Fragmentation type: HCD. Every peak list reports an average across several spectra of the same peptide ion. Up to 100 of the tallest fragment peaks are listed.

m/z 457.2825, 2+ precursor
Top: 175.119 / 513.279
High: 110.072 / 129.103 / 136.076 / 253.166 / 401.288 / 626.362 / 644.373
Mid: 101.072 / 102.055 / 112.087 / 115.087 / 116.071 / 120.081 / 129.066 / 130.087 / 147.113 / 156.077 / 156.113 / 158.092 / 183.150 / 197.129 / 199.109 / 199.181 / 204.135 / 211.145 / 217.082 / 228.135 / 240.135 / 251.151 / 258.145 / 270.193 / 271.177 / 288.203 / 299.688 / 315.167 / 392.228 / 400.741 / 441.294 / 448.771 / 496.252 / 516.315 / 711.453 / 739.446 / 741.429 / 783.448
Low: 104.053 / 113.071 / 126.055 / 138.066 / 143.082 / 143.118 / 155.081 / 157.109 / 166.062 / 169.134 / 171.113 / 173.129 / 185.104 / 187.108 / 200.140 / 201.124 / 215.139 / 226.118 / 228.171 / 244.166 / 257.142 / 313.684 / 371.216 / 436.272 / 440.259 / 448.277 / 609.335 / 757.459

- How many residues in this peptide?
  It has 7 residues.

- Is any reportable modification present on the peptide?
  No modifications to list.

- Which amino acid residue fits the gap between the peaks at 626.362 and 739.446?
  The two peaks differ by 113.084; this matches leucine or isoleucine (L/I), residue mass 113.084.

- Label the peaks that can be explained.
  175.12  y1
513.28  b4
626.36  b5
401.29  y3
644.37  y5
253.17  b2-NH3
739.45  b6
783.45  y6-NH3
448.77  parent-NH3^2+
158.09  y1-NH3
392.23  y6-NH3^2+
112.09  Imm-R-NH3
271.18  y2-NH3
101.07  Imm-Q
516.32  y4
711.45  a6
270.19  b2
400.74  y6^2+
288.20  y2
496.25  b4-NH3
257.14  b4^2+
448.28  parent-H2O^2+
609.34  b5-NH3
157.11  y1-H2O
313.68  b5^2+

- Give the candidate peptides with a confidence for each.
  #1 IRQDIIR (prob. 99%)

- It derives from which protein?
  Chromosome partition protein MukB (mukB, P22523), residues 1198 to 1204.

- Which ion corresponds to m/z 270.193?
  Identity of m/z 270.193: b2 - the first 2 residues (IR), charge 1+.

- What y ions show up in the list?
  y1, y2, y3, y4, y5 and y6.